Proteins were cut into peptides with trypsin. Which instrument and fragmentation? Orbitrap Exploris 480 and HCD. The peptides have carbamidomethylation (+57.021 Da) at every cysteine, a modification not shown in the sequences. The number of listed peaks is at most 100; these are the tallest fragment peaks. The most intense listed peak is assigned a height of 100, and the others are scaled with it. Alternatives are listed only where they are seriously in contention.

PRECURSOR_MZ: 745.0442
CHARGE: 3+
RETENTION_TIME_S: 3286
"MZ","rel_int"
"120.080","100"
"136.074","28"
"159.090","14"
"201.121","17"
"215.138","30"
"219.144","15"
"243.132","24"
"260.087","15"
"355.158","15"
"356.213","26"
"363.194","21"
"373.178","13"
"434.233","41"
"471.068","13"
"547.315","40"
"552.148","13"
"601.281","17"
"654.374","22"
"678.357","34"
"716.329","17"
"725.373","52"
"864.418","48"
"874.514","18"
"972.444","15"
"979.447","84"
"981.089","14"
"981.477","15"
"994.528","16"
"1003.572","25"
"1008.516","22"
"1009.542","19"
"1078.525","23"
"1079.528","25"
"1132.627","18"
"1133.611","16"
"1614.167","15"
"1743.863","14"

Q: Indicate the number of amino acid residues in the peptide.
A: Residues: 21.

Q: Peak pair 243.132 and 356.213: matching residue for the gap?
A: The residue matching the gap of 113.081 is leucine or isoleucine (L/I), residue mass 113.084.

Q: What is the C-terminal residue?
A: Residue: arginine (R).

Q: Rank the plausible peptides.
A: LELLNAPADAFVDGEMIASTR, very strong, 99%

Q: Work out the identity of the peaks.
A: 120.08 immonium F; 215.14 a2+; 243.13 b2+; 355.16 int(APAD); 356.21 b3+; 363.19 y3+; 434.23 y4+; 547.32 y5+; 654.37 b6+; 678.36 y6+; 864.42 y8+; 979.45 y9+; 1008.52 b10+; 1078.53 y10+; 1079.53 y10+ isotope

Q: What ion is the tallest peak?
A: The peak at m/z 120.080 is immonium F: the immonium ion of phenylalanine.

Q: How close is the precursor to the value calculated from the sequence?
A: Calculated m/z 745.0438 implies an error of +0.5 ppm.

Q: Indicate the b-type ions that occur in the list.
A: b2, b3, b6 and b10.

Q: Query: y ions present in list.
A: y3, y4, y5, y6, y8, y9 and y10.